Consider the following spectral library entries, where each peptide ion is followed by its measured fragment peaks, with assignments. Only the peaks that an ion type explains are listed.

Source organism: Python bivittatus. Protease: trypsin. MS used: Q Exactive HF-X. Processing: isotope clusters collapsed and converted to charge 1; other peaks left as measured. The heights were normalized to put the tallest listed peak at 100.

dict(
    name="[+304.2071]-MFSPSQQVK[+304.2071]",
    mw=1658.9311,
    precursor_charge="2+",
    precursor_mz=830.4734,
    peakList=[(305.214, 34, "cleaved tag"), (313.150, 4, "int(PSQ)"), (408.260, 25, "a(1)"), (436.255, 81, "b(1)"), (441.210, 11, "int(PSQQ)"), (451.320, 100, "y(1)"), (540.279, 8, "int(PSQQV)"), (550.389, 41, "y(2)"), (555.329, 14, "a(2)"), (583.323, 57, "b(2)"), (642.361, 16, "a(3)"), (652.345, 10, "b(3)-H2O"), (661.419, 7, "y(3)-NH3"), (670.356, 85, "b(3)"), (678.447, 27, "y(3)"), (806.506, 12, "y(4)"), (854.440, 6, "b(5)"), (893.538, 4, "y(5)"), (982.498, 9, "b(6)"), (990.591, 29, "y(6)"), (1060.606, 4, "y(7)-NH3"), (1077.622, 31, "y(7)")]
)
Reliability: confident

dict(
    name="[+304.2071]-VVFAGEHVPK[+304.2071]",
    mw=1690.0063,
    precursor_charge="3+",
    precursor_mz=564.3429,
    peakList=[(110.072, 100, "Imm-H"), (120.081, 5, "Imm-F"), (187.071, 2, "int(GE)"), (209.140, 6, "int(HV-CO)"), (237.135, 3, "int(HV)"), (239.114, 1, "int(EH-CO)"), (249.098, 1, "int(EH-H2O)"), (267.109, 2, "int(EH)"), (305.214, 9, "cleaved tag"), (324.130, 4, "int(GEH)"), (376.288, 4, "a(1)"), (395.167, 2, "int(AGEH)"), (404.283, 15, "b(1)"), (451.320, 19, "y(1)"), (503.351, 16, "b(2)"), (548.373, 90, "y(2)"), (622.425, 2, "a(3)"), (647.441, 5, "y(3)"), (650.419, 17, "b(3)"), (721.456, 16, "b(4)"), (778.478, 20, "b(5)"), (879.526, 12, "a(6)"), (907.521, 70, "b(6)"), (1016.584, 11, "a(7)"), (1026.569, 2, "b(7)-H2O"), (1044.579, 30, "b(7)")]
)
Reliability: confident